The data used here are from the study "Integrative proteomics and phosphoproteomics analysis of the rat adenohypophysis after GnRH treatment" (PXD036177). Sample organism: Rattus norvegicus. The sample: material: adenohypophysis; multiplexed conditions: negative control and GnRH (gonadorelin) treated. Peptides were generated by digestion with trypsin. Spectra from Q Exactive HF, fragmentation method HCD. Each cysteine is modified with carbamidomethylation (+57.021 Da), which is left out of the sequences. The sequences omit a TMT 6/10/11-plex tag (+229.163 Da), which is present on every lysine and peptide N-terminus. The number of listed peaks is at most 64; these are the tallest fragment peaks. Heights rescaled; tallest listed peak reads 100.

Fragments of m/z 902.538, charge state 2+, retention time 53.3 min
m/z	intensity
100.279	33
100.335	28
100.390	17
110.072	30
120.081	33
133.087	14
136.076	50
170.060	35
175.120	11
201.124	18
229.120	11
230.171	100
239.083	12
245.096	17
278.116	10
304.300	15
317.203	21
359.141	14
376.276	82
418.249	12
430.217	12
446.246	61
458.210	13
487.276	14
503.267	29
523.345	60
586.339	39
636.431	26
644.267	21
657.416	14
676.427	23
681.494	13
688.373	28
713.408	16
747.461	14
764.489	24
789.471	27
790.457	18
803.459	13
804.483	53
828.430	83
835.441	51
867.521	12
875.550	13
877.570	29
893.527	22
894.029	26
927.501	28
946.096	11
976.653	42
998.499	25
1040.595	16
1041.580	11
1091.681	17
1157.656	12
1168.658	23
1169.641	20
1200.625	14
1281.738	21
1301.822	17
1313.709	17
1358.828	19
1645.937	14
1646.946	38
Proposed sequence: SEGPIDVLQIFK (0.99)
Modified residues: only the fixed ones
Theoretical neutral mass: 1803.0548 Da
Explained intensity: 51%
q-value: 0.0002
Fragment annotation:
100.279	33	unknown
100.335	28	unknown
100.390	17	unknown
110.072	30	unknown
120.081	33	immonium F
133.087	14	unknown
136.076	50	unknown
170.060	35	unknown
175.120	11	unknown
201.124	18	internal ID-CO
229.120	11	internal ID
230.171	100	whole tag
239.083	12	unknown
245.096	17	unknown
278.116	10	unknown
304.300	15	unknown
317.203	21	b1
359.141	14	unknown
376.276	82	y1
418.249	12	a2
430.217	12	unknown
446.246	61	b2
458.210	13	unknown
487.276	14	unknown
503.267	29	b3
523.345	60	y2
586.339	39	unknown
636.431	26	y3
644.267	21	unknown
657.416	14	unknown
676.427	23	unknown
681.494	13	unknown
688.373	28	unknown
713.408	16	b5
747.461	14	y4-NH3
764.489	24	y4
789.471	27	unknown
790.457	18	unknown
803.459	13	unknown
804.483	53	unknown
828.430	83	b6
835.441	51	unknown
867.521	12	unknown
875.550	13	unknown
877.570	29	y5
893.527	22	precursor-H2O^2
894.029	26	precursor-NH3^2
927.501	28	b7
946.096	11	unknown
976.653	42	y6
998.499	25	unknown
1040.595	16	b8
1041.580	11	unknown
1091.681	17	y7
1157.656	12	unknown
1168.658	23	b9
1169.641	20	unknown
1200.625	14	unknown
1281.738	21	b10
1301.822	17	y9
1313.709	17	unknown
1358.828	19	y10
1645.937	14	unknown
1646.946	38	unknown